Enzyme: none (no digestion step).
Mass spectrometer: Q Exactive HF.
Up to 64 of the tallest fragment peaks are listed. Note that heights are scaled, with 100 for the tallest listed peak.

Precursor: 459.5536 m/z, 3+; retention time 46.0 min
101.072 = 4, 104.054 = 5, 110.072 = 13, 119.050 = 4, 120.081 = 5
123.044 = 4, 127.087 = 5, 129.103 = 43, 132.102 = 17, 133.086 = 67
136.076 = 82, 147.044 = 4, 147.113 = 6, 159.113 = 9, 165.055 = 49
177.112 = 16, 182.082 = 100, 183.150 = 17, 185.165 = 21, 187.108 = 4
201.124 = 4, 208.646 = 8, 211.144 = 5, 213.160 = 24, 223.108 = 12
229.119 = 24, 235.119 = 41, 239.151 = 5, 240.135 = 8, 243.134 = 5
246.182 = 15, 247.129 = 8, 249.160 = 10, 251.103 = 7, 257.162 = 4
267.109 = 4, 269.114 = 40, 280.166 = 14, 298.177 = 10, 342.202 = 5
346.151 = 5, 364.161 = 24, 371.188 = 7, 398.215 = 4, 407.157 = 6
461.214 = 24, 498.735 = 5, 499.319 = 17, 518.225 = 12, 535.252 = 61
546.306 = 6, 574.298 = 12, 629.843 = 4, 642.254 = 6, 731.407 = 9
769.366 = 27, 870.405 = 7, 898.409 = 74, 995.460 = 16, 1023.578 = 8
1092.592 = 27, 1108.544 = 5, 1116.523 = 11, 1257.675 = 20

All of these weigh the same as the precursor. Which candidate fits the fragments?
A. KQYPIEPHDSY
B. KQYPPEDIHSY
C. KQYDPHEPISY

C. Compare the matched b and y ions: 4 for A, 4 for B and 8 for C.

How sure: 99%
Fragment assignments:
ion	m/z
imm. Q	101.072
imm. H	110.072
b2-H2O++	120.081
imm. Y	136.076
y1	182.082
int. PI-CO	183.150
int. IS	201.124
int. PI	211.144
int. PH	235.119
b2-H2O	239.151
b2-NH3	240.135
y2-H2O	251.103
b2	257.162
int. HE	267.109
y2	269.114
int. PIS-H2O	280.166
int. PIS	298.177
int. PHE-H2O	346.151
int. PHE	364.161
int. QYD	407.157
int. PHEP	461.214
b4-NH3	518.225
b4	535.252
int. PHEPI	574.298
b6	769.366
b7	898.409
b8	995.460
b9	1108.544